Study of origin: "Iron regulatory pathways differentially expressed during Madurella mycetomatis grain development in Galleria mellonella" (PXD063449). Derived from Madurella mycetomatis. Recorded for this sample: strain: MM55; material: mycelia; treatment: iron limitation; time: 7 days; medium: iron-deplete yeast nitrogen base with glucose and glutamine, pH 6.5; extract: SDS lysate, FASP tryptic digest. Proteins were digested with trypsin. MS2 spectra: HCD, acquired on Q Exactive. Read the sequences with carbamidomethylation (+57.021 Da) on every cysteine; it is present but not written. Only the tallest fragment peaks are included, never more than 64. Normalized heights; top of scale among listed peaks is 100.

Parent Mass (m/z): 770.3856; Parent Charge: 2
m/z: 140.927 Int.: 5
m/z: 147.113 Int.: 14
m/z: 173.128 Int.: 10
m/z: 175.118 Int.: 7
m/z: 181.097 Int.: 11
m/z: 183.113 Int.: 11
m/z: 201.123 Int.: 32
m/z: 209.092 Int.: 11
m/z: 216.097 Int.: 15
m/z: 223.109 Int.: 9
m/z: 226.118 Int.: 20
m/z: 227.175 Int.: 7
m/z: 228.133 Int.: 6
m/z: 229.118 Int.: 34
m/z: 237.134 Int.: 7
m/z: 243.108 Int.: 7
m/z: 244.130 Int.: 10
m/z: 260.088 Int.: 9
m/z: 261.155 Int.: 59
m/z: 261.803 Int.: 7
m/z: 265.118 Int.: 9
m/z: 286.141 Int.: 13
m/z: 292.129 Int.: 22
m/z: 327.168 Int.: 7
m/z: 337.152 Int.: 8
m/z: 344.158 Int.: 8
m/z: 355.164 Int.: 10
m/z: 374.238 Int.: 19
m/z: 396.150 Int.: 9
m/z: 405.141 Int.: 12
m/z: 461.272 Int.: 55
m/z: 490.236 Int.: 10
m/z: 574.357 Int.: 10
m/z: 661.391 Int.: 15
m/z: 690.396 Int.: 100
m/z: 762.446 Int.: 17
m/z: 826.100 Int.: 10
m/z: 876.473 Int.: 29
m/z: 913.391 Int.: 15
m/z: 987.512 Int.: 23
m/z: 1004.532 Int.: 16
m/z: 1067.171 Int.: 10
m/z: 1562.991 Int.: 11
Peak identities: {"261.155": "y2", "461.272": "y4", "229.118": "b2", "201.123": "a2", "876.473": "y8", "987.512": "y9-NH3", "292.129": "YQ internal", "374.238": "y3", "762.446": "y7", "1004.532": "y9", "216.097": "NT internal", "661.391": "y6", "147.113": "y1", "286.141": "b3", "244.130": "y2-NH3", "355.164": "b4-H2O", "574.357": "y5", "260.088": "DGS internal", "344.158": "QNT internal", "243.108": "QN internal", "228.133": "LN internal"}
Sequence: LDGSYQNTSISLNK
Confidence in the match: almost certain, 99%
Mods: none | Calculated monoisotopic mass: 1538.7577 Da | Backbone bonds with an ion: 11 of 13 | Source protein: Autolysin (MMYC01_205890, A0A175W488) | Position in protein: 232-245 | Stretches of unproven order: L1-D2, S4-Y5